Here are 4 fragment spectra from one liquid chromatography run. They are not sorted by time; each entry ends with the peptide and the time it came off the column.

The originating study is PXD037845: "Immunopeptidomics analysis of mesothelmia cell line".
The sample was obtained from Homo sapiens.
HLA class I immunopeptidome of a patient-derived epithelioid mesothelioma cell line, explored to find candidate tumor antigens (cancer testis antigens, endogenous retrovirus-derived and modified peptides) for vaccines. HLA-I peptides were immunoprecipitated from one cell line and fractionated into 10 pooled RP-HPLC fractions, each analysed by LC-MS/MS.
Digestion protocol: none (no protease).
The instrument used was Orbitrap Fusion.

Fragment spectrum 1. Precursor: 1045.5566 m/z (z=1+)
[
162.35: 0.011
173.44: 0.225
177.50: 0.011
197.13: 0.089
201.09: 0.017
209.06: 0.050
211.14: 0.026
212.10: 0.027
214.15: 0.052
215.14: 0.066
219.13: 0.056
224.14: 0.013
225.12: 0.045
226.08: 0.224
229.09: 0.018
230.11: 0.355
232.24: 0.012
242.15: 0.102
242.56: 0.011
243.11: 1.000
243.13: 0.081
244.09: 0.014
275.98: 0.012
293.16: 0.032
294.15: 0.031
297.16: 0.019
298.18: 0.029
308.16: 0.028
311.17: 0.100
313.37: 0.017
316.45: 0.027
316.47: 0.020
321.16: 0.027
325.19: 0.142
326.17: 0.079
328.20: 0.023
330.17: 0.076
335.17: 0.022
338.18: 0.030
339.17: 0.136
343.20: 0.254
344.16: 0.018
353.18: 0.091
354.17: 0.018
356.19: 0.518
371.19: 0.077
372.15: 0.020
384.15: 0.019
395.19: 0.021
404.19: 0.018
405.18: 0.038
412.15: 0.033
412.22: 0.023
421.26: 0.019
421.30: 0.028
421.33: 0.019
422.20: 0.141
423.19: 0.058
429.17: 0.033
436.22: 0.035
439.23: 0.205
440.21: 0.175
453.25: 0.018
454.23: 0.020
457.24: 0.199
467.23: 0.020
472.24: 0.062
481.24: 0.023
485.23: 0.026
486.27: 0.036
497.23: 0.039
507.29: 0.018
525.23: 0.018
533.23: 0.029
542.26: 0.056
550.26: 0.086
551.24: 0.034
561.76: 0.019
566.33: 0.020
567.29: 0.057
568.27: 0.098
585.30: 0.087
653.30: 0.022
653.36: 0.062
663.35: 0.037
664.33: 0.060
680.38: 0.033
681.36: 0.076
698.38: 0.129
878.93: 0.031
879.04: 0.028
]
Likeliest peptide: NQITQLESL - 0.99
Peaks accounted for: b2 = 243.11, b3 = 356.19, internal-QIT = 343.20, b4-H2O = 439.23, b4 = 457.24, b4-NH3 = 440.21, internal-QIT-H2O = 325.19, b6 = 698.38, b5-NH3 = 568.27, internal-QLE-H2O = 353.18, b5 = 585.30, internal-QLE = 371.19, b6-NH3 = 681.36, y3-H2O = 330.17, internal-TQLE = 472.24, b5-H2O = 567.29, y2 = 219.13, a3 = 328.20
Recorded at 71.2 min

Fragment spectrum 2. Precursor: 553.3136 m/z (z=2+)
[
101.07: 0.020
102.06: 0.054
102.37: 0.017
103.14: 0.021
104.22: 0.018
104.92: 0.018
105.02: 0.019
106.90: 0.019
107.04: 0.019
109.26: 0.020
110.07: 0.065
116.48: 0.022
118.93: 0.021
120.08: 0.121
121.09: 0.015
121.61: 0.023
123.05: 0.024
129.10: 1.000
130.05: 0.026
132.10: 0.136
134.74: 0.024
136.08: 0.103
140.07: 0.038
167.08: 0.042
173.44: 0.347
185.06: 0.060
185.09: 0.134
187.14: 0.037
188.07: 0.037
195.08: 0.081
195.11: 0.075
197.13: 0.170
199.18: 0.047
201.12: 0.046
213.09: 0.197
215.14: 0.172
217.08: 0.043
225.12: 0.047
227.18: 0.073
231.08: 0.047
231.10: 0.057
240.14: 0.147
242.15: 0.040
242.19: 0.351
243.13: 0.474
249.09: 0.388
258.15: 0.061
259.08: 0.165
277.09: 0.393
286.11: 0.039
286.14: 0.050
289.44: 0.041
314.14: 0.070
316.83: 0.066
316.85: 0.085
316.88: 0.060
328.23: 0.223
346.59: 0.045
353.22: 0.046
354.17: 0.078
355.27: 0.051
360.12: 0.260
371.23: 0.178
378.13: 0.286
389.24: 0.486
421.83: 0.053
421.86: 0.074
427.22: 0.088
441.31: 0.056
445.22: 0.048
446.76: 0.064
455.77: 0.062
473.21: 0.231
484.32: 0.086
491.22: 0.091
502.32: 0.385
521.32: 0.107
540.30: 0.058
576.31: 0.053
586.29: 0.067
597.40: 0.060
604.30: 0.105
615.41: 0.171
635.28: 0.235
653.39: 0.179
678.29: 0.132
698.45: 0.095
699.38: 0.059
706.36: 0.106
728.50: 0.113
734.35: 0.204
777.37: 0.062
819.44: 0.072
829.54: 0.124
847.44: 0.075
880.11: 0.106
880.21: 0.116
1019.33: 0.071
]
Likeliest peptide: M(+15.99)ETLILKEL - 0.99
Peaks accounted for: y3 = 389.24, y2-H2O = 243.13, b2 = 277.09, a2 = 249.09, y4 = 502.32, b3 = 378.13, b3-H2O = 360.12, b4-H2O = 473.21, internal-TLI = 328.23, b2-CH4SO = 213.09, b6-CH4SO = 653.39, y3-H2O = 371.23, y5 = 615.41, b2-H2O = 259.08, y1 = 132.10, y7 = 829.54, y6 = 728.50, precursor-CH4SO^2+ = 521.32, b5 = 604.30, b4 = 491.22, b4-CH4SO = 427.22, y4-H2O = 484.32, b3-CH4SO = 314.14, b5-H2O = 586.29, y5-H2O = 597.40, b6-H2O = 699.38, b5-CH4SO = 540.30, immonium E = 102.06, a5 = 576.31, internal-ILK = 355.27
Recorded at 66.7 min

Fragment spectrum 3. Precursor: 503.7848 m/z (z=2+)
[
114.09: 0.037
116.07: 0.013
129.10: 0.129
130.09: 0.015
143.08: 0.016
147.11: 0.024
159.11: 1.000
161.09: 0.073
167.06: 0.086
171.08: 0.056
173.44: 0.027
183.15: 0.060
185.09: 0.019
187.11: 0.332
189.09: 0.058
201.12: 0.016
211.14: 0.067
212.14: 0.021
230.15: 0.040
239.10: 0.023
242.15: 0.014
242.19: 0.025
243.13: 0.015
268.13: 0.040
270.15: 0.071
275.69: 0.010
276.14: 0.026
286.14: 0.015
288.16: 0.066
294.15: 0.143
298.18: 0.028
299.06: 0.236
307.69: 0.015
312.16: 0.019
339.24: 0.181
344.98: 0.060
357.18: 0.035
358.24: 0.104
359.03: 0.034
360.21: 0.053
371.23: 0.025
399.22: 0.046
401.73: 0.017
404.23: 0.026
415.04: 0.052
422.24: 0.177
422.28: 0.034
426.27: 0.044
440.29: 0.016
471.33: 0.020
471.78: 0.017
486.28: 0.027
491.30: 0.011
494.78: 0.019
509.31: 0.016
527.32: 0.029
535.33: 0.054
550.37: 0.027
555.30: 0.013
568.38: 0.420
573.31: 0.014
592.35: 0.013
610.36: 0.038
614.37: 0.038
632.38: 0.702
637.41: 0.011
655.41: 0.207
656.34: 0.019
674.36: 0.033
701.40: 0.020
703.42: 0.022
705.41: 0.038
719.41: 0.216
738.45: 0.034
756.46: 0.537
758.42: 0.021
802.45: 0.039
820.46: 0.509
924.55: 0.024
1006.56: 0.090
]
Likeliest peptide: SVTSPIKM(+15.99)K - 0.99
Peaks accounted for: a2 = 159.11, y5 = 632.38, y7-CH4SO = 756.46, y7 = 820.46, y5-CH4SO = 568.38, b2 = 187.11, y6 = 719.41, y6-CH4SO = 655.41, internal-PIK = 339.24, y3 = 422.24, y2 = 294.15, y1-H2O = 129.10, y3-CH4SO = 358.24, precursor = 1006.56, internal-TS-CO = 161.09, b3-H2O = 270.15, internal-PI = 211.14, b3 = 288.16, internal-PI-CO = 183.15, internal-TS = 189.09, internal-TS-H2O = 171.08, y4 = 535.33, y6^2+ = 360.21, internal-TSPI = 399.22, internal-SPIK = 426.27, internal-TSP-H2O = 268.13, y2-CH4SO = 230.15, y7-H2O = 802.45, b4-H2O = 357.18, internal-SPI = 298.18, internal-PIKM(+15.99) = 486.28, y2-H2O = 276.14, y3-H2O = 404.23, internal-IK = 242.19, y1 = 147.11, y6-H2O = 701.40, y4-CH4SO = 471.33, internal-SP = 185.09, precursor-H2O^2+ = 494.78, y7-H2O^2+ = 401.73, precursor-CH4SO^2+ = 471.78, internal-VT = 201.12, internal-TSP = 286.14, y1-NH3 = 130.09
Recorded at 20.9 min

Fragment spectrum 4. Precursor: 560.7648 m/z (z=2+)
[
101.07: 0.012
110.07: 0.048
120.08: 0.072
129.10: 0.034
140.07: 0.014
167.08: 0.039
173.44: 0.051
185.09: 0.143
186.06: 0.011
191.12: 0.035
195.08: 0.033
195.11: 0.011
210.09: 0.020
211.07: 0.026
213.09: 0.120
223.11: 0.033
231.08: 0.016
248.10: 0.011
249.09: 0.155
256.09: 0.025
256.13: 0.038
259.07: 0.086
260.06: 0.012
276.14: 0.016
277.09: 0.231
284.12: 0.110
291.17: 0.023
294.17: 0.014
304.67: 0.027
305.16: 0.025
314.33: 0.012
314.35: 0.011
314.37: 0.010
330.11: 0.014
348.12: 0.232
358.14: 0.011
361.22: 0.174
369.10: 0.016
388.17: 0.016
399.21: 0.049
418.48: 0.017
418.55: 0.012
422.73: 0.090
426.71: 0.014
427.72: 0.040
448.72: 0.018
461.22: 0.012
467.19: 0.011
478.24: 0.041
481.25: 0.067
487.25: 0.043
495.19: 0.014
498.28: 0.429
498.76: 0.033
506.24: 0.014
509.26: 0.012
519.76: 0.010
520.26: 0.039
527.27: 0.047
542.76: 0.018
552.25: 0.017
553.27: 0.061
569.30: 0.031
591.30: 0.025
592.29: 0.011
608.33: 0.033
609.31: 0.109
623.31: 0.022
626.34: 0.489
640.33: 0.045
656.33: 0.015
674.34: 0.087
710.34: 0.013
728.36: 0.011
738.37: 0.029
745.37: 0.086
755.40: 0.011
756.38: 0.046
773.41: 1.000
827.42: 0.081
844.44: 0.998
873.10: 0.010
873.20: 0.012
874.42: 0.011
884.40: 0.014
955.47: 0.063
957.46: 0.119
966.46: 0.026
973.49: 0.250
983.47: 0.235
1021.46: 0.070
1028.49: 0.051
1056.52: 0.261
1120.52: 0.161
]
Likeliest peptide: M(+15.99)EAFQHRSV - 0.99
Peaks accounted for: y6 = 773.41, y7 = 844.44, y5 = 626.34, y4 = 498.28, y8 = 973.49, b3 = 348.12, b2 = 277.09, y3 = 361.22, precursor = 1120.52, a2 = 249.09, b2-CH4SO = 213.09, b3-CH4SO = 284.12, y5-NH3 = 609.31, y7^2+ = 422.73, b2-H2O = 259.07, y7-NH3 = 827.42, immonium F = 120.08, y4-NH3 = 481.25, y8-H2O = 955.47, immonium H = 110.07, y6-NH3 = 756.38, y8^2+ = 487.25, y8-H2O^2+ = 478.24, y5-H2O = 608.33, internal-FQHR = 569.30, y5-H2O^2+ = 304.67, y5-NH3^2+ = 305.16, precursor-NH3^2+ = 552.25, internal-FQ = 276.14, b3-H2O = 330.11, b4 = 495.19, internal-HR = 294.17, immonium Q = 101.07, internal-QHRS = 509.26, y6-H2O = 755.40, a4 = 467.19
Recorded at 22.3 min